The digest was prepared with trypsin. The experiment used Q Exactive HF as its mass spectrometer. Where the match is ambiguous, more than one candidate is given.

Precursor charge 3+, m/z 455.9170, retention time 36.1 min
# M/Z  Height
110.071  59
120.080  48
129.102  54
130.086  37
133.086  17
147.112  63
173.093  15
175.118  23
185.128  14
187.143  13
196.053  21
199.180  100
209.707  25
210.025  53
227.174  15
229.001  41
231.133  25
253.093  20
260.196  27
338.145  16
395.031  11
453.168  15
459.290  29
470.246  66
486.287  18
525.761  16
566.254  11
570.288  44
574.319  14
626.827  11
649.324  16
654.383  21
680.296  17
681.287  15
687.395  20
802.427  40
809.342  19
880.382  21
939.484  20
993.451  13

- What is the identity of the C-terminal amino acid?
  Lysine (K).

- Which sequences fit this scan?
  LIAEHDLDAGAIK
Probability: 0.99
Other candidates: n/a

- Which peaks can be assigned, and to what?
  [(147.112, "y1"), (260.196, "y2"), (459.290, "y5"), (574.319, "y6"), (687.395, "y7"), (802.427, "y8"), (939.484, "y9"), (470.246, "y9²⁺"), (570.288, "y11²⁺"), (626.827, "y12²⁺"), (227.174, "b2"), (129.102, "y1-H2O"), (130.086, "y1-NH3"), (525.761, "y10-H2O²⁺"), (199.180, "a2"), (185.128, "int. IA"), (253.093, "int. HD"), (338.145, "int. AEH"), (453.168, "int. AEHD"), (110.071, "imm H")]

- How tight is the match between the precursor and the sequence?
  The expected m/z is 455.9173, making the error -0.6 ppm.

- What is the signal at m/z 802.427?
  m/z 802.427 is labelled y8, which refers to the last 8 residues (DLDAGAIK), charge 1+.

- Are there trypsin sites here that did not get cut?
  Zero missed sites.

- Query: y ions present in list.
  y1, y2, y5, y6, y7, y8, y9, y11 and y12.